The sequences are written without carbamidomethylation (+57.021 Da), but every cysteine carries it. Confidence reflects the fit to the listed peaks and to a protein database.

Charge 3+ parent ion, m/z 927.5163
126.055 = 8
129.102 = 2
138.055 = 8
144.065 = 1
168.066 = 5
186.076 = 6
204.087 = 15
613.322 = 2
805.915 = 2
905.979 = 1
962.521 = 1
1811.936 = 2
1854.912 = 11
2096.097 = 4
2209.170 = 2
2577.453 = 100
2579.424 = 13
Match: unassigned

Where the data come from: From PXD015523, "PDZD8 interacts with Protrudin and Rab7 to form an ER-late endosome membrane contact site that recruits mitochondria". The analysed material came from Homo sapiens. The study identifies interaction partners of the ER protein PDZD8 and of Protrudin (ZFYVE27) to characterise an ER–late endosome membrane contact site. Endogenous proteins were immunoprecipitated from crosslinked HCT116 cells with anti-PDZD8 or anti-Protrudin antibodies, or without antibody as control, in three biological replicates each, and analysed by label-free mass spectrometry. The sample: strain: HCT116; material: cells; treatment: DSP crosslinking; extract: immunoprecipitation, on-bead tryptic digest. Protein digestion was performed with trypsin. Instrument used: Q Exactive Plus. Charge deconvolution was applied to those fragments whose charge was readable.